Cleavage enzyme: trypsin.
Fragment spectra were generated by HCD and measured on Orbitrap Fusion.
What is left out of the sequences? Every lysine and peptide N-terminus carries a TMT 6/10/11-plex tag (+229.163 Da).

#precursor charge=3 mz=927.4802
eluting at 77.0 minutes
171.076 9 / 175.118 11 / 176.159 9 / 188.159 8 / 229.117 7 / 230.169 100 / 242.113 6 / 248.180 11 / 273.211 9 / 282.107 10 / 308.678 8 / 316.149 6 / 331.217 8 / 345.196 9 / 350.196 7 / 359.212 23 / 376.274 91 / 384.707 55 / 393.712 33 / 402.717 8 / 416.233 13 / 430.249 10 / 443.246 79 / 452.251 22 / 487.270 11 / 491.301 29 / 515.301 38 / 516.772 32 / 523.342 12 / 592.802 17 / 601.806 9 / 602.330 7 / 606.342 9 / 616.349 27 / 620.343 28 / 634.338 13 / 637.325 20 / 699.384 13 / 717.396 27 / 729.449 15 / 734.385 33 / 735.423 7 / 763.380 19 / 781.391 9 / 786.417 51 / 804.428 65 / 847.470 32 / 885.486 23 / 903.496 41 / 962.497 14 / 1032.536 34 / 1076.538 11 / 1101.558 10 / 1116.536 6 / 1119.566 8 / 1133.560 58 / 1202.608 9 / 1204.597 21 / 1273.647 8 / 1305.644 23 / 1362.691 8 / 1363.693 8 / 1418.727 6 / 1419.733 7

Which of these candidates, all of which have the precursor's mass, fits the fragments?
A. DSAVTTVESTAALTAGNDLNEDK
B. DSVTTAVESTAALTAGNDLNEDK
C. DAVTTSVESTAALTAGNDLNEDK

The answer is C. How many b and y ions does each candidate match? 18 for A, 17 for B and 21 for C.

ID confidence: 99%
Fragment annotation:
| m/z | ion |
|---|---|
| 230.169 | intact tag |
| 376.274 | y1 |
| 804.428 | b6 |
| 1133.560 | y8 |
| 786.417 | b6-H2O |
| 903.496 | b7 |
| 515.301 | b3 |
| 1032.536 | b8 |
| 734.385 | y4 |
| 847.470 | y5 |
| 491.301 | y2 |
| 620.343 | y3 |
| 717.396 | b5 |
| 616.349 | b4 |
| 885.486 | b7-H2O |
| 1305.644 | y10 |
| 1204.597 | y9 |
| 962.497 | y6 |
| 699.384 | b5-H2O |
| 416.233 | b2 |
| 1076.538 | y7 |
| 1101.558 | b9-H2O |
| 1202.608 | b10-H2O |
| 345.196 | b1 |
| 1119.566 | b9 |
| 1363.693 | b12 isotope |
| 1362.691 | b12 |
| 1273.647 | b11-H2O |
| 602.330 | y3-H2O |
| 1419.733 | y11 isotope |
| 229.117 | int VE |
| 1116.536 | y8-NH3 |
| 316.149 | int SVE |
| 1418.727 | y11 |